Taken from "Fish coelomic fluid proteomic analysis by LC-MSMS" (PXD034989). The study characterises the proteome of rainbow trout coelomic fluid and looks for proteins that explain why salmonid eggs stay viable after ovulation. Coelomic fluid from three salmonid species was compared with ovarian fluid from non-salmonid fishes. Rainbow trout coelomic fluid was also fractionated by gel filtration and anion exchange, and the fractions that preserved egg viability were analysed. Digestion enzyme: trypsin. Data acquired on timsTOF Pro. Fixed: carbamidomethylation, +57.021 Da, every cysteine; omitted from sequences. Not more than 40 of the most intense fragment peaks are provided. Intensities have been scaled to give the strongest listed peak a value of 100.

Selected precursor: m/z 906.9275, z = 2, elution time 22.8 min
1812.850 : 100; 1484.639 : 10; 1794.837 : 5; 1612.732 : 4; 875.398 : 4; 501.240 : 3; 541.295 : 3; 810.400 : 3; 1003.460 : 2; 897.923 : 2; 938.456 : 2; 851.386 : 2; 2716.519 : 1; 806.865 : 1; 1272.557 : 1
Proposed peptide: ISKPDGPDQPYNPNDR
How sure: 90%
PTMs: none | Formula: C77H117N23O28 | Error: -1.9 ppm | Share of listed intensity explained: 94% | Backbone bonds with an ion: 6 of 15
Matched peaks:
501.24: y4
875.40: y7 +PYN
1003.46: y8 +Q
1272.56: y11 +GPD
1484.64: y13 +PD
1612.73: y14 +K
806.87: y14++
541.30: b5
810.40: b8 +GPD
938.46: b9 +Q
897.92: parent-H2O++
1812.85: parent